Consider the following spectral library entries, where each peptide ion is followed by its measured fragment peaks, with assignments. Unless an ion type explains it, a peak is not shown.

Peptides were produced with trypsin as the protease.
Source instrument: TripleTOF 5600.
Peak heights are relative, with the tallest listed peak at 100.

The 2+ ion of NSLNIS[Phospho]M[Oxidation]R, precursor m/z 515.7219
112.089 13 imm. R-NH3
174.090 36 a(2)
175.122 19 y(1)
202.082 28 b(2)
297.159 39 b(3)-H2O
315.167 44 b(3)
366.192 16 y(6)-H3PO4++
391.174 28 y(3)-H3PO4
429.208 16 b(4)
504.261 61 y(4)-H3PO4
618.301 100 y(5)-H3PO4
716.279 37 y(5)
731.386 52 y(6)-H3PO4
829.357 25 y(6)
Assignment confidence: 0.99

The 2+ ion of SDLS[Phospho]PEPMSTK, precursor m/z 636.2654
129.104 14 y(1)-H2O
175.072 9 a(2)
203.067 14 b(2)
335.187 22 y(3)
563.283 100 y(5)
789.388 83 y(7)
956.378 14 y(8)
971.487 18 y(9)-H3PO4
Assignment confidence: 0.99

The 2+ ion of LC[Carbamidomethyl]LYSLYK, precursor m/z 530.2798
129.103 11 y(1)-H2O
147.110 8 y(1)
274.124 59 b(2)
310.176 34 y(2)
364.184 11 LYS internal
387.207 13 b(3)
473.740 13 y(7)++
510.300 31 y(4)
550.272 6 b(4)
673.346 47 y(5)
786.441 100 y(6)
946.453 28 y(7)
Assignment confidence: 0.99